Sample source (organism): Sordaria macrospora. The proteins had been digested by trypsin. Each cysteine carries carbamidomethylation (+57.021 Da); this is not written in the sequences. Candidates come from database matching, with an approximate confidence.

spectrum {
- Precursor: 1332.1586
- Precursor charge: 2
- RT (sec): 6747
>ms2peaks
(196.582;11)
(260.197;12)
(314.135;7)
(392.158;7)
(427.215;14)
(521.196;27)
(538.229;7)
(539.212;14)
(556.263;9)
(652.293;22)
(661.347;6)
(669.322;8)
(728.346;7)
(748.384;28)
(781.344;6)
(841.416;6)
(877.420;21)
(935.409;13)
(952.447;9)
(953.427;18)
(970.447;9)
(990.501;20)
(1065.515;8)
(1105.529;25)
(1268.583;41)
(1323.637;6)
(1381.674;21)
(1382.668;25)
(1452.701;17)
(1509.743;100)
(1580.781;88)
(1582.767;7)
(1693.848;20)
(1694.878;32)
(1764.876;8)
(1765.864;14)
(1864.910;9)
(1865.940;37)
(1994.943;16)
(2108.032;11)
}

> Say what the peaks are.
y2 260.20
int PSEL 427.22
b5-H2O 538.23
b5-NH3 539.21
b6-NH3 652.29
y6 661.35
b6 669.32
y7 748.38
b7-NH3 781.34
y8 877.42
b9-H2O 952.45
b9-NH3 953.43
b9 970.45
y9 990.50
b10-H2O 1065.52
y10 1105.53
y11 1268.58
precursor-NH3^2 1323.64
y12 1381.67
y12 iso1 1382.67
y13 1452.70
y14 1509.74
y15 1580.78
y16 1693.85
y17 1764.88
y18 1865.94
y19 1994.94
y20 2108.03

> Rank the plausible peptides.
1. QNPSELETAIAGALYDLESNTADLK, probability 0.99

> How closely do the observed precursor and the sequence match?
We calculate m/z 1332.1560, so the error is +2.0 ppm.

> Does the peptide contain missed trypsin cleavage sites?
Zero missed sites.